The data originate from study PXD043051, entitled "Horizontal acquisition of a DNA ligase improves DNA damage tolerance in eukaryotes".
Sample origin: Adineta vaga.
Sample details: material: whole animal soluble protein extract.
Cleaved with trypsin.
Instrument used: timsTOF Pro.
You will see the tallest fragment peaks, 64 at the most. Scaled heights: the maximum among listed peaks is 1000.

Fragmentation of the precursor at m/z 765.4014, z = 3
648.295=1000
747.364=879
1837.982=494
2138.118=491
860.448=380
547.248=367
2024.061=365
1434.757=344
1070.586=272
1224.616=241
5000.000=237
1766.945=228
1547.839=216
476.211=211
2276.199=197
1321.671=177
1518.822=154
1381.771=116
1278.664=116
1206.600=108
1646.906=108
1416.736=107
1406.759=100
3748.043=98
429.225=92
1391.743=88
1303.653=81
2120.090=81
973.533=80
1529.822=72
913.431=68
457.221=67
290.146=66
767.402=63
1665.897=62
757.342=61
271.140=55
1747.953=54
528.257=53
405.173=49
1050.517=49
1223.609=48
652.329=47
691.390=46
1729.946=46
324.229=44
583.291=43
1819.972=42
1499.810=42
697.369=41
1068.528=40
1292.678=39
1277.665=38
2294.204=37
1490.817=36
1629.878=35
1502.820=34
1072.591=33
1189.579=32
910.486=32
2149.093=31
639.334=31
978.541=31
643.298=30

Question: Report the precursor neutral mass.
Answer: First m/z − 1.00728, then × 3: 2293.182 Da.

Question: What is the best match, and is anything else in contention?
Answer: GVNWATFHPTLPLIVTAADDR, firm, 99%

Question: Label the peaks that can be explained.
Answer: 271.140 is b3 | 290.146 is y2 | 324.229 is LPL internal | 405.173 is y3 | 429.225 is a4 | 457.221 is b4 | 476.211 is y4 | 528.257 is b5 | 547.248 is y5 | 648.295 is y6 | 652.329 is b12-H2O^2 | 691.390 is y13^2 | 747.364 is y7 | 860.448 is y8 | 910.486 is y17-H2O^2 | 913.431 is b8 | 973.533 is y9 | 1070.586 is y10 | 1206.600 is b11-H2O | 1224.616 is b11 | 1303.653 is b12-H2O | 1321.671 is b12 | 1381.771 is y13 | 1406.759 is a13 | 1416.736 is b13-H2O | 1434.757 is b13 | 1518.822 is y14 | 1529.822 is b14-H2O | 1547.839 is b14 | 1629.878 is b15-NH3 | 1646.906 is b15 | 1665.897 is y15 | 1729.946 is b16-H2O | 1747.953 is b16 | 1766.945 is y16 | 1819.972 is y17-H2O | 1837.982 is y17 | 2024.061 is y18 | 2120.090 is b20 | 2138.118 is y19 | 2294.204 is precursor